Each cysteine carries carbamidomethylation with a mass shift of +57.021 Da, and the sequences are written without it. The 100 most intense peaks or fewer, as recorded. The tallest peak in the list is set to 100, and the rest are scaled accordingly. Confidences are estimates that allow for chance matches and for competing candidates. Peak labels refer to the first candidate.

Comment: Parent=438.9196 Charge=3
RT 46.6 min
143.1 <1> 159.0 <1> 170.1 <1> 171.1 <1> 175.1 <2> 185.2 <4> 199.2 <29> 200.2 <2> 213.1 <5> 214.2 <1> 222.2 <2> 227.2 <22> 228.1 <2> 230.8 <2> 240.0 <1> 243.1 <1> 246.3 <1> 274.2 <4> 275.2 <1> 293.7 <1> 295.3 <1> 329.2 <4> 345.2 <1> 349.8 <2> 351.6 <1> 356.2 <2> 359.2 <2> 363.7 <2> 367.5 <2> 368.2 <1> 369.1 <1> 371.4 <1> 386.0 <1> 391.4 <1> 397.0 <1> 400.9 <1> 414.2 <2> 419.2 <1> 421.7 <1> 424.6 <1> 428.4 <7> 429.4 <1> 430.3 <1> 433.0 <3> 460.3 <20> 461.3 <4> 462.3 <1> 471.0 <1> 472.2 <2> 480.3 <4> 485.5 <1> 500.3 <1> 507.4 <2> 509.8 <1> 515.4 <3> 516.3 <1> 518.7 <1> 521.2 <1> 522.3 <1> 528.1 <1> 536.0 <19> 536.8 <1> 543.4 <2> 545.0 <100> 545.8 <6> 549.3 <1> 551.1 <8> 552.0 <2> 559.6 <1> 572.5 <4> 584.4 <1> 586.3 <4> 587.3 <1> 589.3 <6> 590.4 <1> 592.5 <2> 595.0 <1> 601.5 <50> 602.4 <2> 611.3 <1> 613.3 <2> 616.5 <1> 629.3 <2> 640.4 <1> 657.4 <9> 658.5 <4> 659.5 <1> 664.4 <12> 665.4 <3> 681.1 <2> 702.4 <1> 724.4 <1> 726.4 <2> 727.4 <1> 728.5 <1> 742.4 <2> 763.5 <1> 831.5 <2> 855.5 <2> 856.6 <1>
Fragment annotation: 175.1 = y1 +R, 274.2 = y2 +V, 460.3 = y3 +W, 589.3 = y4 +E, 831.5 = y6 +EL, 480.3 = y7++ +K, 545.0 = y8++ +E, 601.5 = y9++ +L, 227.2 = b2 +IL, 855.5 = b7, 428.4 = b7++, 536.0 = y8-H2O++, 199.2 = a2, 461.3 = y3 M+1, 590.4 = y4 M+1, 856.6 = b7 M+1
ID: ILEKELEWVR
Confidence: 99%
Competing matches: none in contention
Mods: none; Explained intensity: 64%; Bonds covered: 8 of 9; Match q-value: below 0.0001; Measured neutral mass: 1313.737 Da; Residues the ladder does not order: E5-L6

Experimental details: The material is from Cutibacterium granulosum DSM 20700. Proteolysis was carried out with trypsin. These are CID spectra acquired on Orbitrap Fusion Lumos. Expect fragment mass errors of up to 0.5 m/z.